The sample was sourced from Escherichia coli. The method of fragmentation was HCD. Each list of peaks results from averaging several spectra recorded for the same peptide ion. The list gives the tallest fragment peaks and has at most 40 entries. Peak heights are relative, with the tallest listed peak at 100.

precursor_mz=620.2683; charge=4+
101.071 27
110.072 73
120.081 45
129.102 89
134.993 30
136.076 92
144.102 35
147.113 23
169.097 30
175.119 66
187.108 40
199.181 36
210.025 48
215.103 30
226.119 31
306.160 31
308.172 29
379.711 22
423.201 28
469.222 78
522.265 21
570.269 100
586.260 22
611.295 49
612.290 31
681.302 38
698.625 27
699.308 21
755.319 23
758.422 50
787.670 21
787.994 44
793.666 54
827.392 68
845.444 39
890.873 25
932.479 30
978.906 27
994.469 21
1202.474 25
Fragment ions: 175.119 y1, 306.160 y2, 469.222 y3, 570.269 y4, 978.906 y16²⁺, 698.625 y17³⁺, 755.319 y19³⁺, 793.666 y20³⁺, 215.103 b2, 522.265 b5, 890.873 b16²⁺, 681.302 y5-NH3, 187.108 a2, 308.172 internal GLH, 423.201 internal DGLH, 101.071 immonium Q, 110.072 immonium H, 120.081 immonium F, 136.076 immonium Y
Leading candidate: VDGLHYFSDN[+0.9840]KSEDGDQTYMR - very likely
Intensity explained: 53%
Backbone bonds with an ion: 9 of 20